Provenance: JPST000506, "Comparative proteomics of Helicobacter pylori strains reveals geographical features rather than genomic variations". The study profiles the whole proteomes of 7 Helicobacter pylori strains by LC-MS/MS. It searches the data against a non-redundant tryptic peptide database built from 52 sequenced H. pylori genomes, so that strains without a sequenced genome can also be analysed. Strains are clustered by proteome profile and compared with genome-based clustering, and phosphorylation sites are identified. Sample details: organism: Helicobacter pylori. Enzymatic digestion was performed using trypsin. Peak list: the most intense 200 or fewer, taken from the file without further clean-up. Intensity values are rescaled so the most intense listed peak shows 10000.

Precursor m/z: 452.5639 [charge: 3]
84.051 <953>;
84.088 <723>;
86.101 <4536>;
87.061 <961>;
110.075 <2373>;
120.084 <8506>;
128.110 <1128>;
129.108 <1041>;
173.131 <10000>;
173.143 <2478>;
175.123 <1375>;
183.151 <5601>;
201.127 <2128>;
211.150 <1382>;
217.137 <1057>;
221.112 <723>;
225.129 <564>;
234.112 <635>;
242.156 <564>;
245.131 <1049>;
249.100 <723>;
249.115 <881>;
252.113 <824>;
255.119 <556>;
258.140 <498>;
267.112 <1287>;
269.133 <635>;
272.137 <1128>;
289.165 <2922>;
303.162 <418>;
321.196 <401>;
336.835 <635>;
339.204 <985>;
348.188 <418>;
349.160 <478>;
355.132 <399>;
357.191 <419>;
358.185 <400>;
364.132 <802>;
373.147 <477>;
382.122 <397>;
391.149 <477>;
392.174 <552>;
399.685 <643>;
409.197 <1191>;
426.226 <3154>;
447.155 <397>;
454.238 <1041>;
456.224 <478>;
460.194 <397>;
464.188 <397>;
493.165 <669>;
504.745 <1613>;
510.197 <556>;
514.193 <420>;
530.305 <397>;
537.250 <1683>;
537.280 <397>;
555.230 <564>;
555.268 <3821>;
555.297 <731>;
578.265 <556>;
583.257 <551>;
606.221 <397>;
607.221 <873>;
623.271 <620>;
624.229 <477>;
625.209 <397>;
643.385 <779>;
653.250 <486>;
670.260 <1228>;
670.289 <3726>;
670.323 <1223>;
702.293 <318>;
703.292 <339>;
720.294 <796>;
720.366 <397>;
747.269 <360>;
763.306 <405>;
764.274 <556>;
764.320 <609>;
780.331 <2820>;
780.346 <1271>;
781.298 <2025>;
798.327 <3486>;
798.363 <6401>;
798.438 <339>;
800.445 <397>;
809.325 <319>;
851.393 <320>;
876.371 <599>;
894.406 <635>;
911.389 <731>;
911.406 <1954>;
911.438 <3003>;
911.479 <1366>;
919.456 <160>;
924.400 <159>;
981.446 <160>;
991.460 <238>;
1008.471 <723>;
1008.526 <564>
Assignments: [(110.075, "Imm-H"), (120.084, "Imm-F"), (173.131, "a2"), (175.123, "y1"), (201.127, "b2"), (269.133, "y4-H2O²⁺"), (272.137, "y2-NH3"), (289.165, "y2"), (336.835, "y8³⁺"), (339.204, "internal-PIQ"), (348.188, "b3"), (399.685, "y6²⁺"), (409.197, "y3-NH3"), (426.226, "y3"), (456.224, "y7²⁺"), (504.745, "y8²⁺"), (510.197, "internal-QDEH"), (537.250, "y4-H2O"), (555.268, "y4"), (670.289, "y5"), (780.346, "y6-H2O"), (798.363, "y6"), (894.406, "y7-NH3"), (911.438, "y7"), (991.460, "y8-NH3"), (1008.471, "y8")]
Leading candidate: SIFPIQDEHNR
Confidence: confident, 99%
Modifications: none
Chemical formula: C59H90N18O19
Error: +5.1 ppm
Matched intensity: 48%
Source protein: Bifunctional DNA-directed RNA polymerase subunit beta-beta' (rpoBC, O25806)
Position in protein: 55-65
Measured neutral mass: 1354.670 Da
Stretches of unproven order: S1-I2